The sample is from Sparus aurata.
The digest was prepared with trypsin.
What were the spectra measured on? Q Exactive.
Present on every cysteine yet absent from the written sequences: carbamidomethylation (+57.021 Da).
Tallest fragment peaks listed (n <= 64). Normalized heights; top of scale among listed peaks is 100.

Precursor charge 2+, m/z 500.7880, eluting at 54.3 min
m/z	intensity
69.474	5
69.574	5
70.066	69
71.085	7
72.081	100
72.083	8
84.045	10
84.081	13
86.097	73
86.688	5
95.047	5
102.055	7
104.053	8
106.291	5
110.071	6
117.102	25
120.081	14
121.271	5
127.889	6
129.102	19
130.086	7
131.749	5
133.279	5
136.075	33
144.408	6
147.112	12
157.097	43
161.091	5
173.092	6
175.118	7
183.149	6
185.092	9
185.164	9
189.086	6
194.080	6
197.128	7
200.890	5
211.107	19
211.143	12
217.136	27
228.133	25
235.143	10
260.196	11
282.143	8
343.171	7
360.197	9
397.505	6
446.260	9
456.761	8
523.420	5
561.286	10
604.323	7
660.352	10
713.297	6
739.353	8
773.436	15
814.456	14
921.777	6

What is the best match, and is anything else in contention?
VQLVDGELK
Confidence in the match: 0.99
Competing matches: none

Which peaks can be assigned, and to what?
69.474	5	unassigned
69.574	5	unassigned
70.066	69	unassigned
71.085	7	unassigned
72.081	100	imm V
72.083	8	unassigned
84.045	10	imm E-H2O
84.081	13	imm K-NH3
86.097	73	imm L/I
86.688	5	unassigned
95.047	5	unassigned
102.055	7	imm E
104.053	8	unassigned
106.291	5	unassigned
110.071	6	unassigned
117.102	25	unassigned
120.081	14	unassigned
121.271	5	unassigned
127.889	6	unassigned
129.102	19	y1-H2O
130.086	7	y1-NH3
131.749	5	unassigned
133.279	5	unassigned
136.075	33	unassigned
144.408	6	unassigned
147.112	12	y1
157.097	43	unassigned
161.091	5	unassigned
173.092	6	unassigned
175.118	7	unassigned
183.149	6	unassigned
185.092	9	unassigned
185.164	9	unassigned
189.086	6	unassigned
194.080	6	unassigned
197.128	7	unassigned
200.890	5	unassigned
211.107	19	b2-NH3
211.143	12	unassigned
217.136	27	unassigned
228.133	25	b2
235.143	10	unassigned
260.196	11	y2
282.143	8	unassigned
343.171	7	unassigned
360.197	9	unassigned
397.505	6	unassigned
446.260	9	y4
456.761	8	unassigned
523.420	5	unassigned
561.286	10	y5
604.323	7	unassigned
660.352	10	y6
713.297	6	unassigned
739.353	8	unassigned
773.436	15	y7
814.456	14	unassigned
921.777	6	unassigned

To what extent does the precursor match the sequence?
The computed m/z is 500.7873; the error is therefore +1.4 ppm.

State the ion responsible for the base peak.
The ion at m/z 72.081 is imm V, corresponding to the immonium ion of valine.